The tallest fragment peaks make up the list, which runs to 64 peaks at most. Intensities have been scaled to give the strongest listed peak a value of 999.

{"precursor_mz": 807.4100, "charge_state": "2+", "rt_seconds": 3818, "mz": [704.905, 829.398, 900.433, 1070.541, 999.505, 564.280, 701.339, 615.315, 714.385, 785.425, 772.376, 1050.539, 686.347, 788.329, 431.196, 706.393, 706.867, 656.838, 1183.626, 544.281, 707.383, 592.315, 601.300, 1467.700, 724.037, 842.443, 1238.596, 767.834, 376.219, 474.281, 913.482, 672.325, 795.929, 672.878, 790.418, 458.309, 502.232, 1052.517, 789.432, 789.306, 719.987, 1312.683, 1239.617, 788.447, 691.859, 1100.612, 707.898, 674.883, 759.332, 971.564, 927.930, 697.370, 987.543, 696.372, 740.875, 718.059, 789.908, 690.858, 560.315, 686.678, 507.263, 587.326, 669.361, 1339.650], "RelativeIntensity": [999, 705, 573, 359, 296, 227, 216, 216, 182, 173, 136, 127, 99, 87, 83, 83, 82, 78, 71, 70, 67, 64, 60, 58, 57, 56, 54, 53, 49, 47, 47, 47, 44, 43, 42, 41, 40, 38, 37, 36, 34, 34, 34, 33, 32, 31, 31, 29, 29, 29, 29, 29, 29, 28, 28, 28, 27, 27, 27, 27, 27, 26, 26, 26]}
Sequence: AMVEIAVAGAHGMTGAK (99%)
Mods: none
Chemical formula: C68H116N20O21S2
Cleavages seen: 13 of 16
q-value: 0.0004
Order not shown by the fragments: A1-V3, G15-A16
Peaks accounted for: 829.398 y9+ | 900.433 y10+ | 1070.541 y12+ | 999.505 y11+ | 564.280 y6+ | 701.339 y7+ | 615.315 b6+ | 714.385 b7+ | 785.425 b8+ | 772.376 y8+ | 1050.539 b11+ | 431.196 b4+ | 656.838 y14++ | 1183.626 y13+ | 544.281 b5+ | 592.315 y13++ | 1467.700 b16+ | 842.443 b9+ | 1238.596 b13+ | 376.219 y4+ | 913.482 b10+ | 697.370 y15-H2O++ | 696.372 b7-H2O+ | 507.263 y5+ | 587.326 a6+ | 1339.650 b14+

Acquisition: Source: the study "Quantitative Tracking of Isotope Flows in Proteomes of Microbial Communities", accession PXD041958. Experimental condition: organism: acid mine drainage microbial community; material: biofilm; time: time point 0; setting: laboratory bioreactor, 40 °C, aerobic. Proteins were subjected to digestion with trypsin. Instrument: LTQ Orbitrap Velos, CID.